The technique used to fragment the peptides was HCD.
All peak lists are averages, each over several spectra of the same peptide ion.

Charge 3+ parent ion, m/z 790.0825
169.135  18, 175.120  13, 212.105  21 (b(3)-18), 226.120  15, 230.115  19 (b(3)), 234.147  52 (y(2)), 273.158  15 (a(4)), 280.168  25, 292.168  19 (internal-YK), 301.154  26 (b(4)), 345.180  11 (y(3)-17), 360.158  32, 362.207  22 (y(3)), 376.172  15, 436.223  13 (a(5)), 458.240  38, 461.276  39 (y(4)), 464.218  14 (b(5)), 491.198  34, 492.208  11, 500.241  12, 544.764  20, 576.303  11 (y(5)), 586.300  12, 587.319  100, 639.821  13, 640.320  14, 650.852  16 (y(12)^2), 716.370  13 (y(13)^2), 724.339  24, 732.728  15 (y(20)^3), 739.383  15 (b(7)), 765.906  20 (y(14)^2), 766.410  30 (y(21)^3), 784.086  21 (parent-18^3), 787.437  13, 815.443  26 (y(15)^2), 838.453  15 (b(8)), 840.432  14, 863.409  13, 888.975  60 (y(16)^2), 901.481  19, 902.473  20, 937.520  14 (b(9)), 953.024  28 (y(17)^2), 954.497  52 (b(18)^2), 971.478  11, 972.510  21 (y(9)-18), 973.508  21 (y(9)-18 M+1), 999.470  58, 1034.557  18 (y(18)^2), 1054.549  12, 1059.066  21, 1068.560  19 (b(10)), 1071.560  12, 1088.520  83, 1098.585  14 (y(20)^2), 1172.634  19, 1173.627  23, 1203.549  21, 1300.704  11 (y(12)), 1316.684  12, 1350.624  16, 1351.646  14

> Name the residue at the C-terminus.
Lysine [K].

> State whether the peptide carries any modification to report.
Nope.

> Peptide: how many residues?
The peptide is 22 residues long.

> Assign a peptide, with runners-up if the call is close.
ATGAYKFVVMPGRDTVVDVQSK
Confidence: very strong, 99%